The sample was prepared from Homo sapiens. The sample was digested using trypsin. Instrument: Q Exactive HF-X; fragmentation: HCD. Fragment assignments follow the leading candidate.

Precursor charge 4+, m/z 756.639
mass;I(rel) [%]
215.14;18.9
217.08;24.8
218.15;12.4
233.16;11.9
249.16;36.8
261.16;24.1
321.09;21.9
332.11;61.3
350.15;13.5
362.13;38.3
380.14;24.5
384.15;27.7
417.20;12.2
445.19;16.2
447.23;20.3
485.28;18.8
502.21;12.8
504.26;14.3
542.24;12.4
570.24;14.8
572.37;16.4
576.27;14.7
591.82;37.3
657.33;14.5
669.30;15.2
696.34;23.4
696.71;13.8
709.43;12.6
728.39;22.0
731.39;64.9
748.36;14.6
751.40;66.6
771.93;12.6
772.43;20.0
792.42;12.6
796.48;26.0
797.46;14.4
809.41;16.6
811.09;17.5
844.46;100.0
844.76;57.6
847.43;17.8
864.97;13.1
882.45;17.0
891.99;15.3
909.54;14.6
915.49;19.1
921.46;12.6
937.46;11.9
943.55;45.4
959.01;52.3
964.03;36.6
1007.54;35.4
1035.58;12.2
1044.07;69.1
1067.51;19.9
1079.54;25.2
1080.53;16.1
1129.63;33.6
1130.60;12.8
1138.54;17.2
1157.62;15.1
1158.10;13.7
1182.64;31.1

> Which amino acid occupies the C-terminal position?
Lysine [K].

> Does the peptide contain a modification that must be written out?
Negative.

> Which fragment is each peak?
217.08 b2 | 218.15 y2 | 332.11 internal-TDD | 362.13 b3-H2O | 380.14 b3 | 445.19 internal-ITDD | 572.37 y6 | 576.27 b5-H2O | 709.43 y7 | 771.93 y14 2+ | 772.43 y21 3+ | 796.48 y8 | 864.97 y15 2+ | 909.54 y9 | 915.49 y16 2+ | 959.01 y17 2+ | 1044.07 y19 2+ | 1158.10 y21 2+

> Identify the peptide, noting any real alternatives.
ESYITDDIGISTWKEQTFLSHGALLAK
Assignment confidence: 0.99

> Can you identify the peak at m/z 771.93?
m/z 771.93: y14 2+, the last 14 residues (KEQTFLSHGALLAK), charge 2+.

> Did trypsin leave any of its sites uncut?
1 in total, after K14.

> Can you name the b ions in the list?
b2 and b3.

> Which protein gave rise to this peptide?
All trans-polyprenyl-diphosphate synthase PDSS2 (PDSS2, Q86YH6), residues 235 to 261.